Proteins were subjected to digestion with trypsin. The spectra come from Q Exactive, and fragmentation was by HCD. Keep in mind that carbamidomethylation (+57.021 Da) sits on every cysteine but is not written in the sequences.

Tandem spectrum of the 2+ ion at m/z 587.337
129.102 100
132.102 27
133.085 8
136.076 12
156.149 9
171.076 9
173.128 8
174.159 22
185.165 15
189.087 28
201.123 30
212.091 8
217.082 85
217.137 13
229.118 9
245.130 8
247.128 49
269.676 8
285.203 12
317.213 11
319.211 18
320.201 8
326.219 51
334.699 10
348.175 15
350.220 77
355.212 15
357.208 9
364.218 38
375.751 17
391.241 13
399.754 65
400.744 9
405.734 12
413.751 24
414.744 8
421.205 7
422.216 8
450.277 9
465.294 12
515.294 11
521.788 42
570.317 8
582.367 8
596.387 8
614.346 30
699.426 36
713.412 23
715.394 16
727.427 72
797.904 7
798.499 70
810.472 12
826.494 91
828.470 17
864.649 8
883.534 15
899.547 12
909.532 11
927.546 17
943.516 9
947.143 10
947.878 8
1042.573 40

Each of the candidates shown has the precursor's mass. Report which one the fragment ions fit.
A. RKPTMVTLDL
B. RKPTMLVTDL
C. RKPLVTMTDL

It is B, RKPTMLVTDL. Tally of matched b and y ions: 9 for A, 12 for B and 9 for C.

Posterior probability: 99%
Assigned peaks:
  132.10 y1
  247.13 y2
  348.18 y3
  285.20 b2
  614.35 b5
  727.43 b6
  364.22 b6++
  826.49 b7
  413.75 b7++
  927.55 b8
  1042.57 b9
  521.79 b9++
  229.12 y2-H2O
  465.29 b4-H2O
  355.21 b6-H2O++
  909.53 b8-H2O
  798.50 a7
  899.55 a8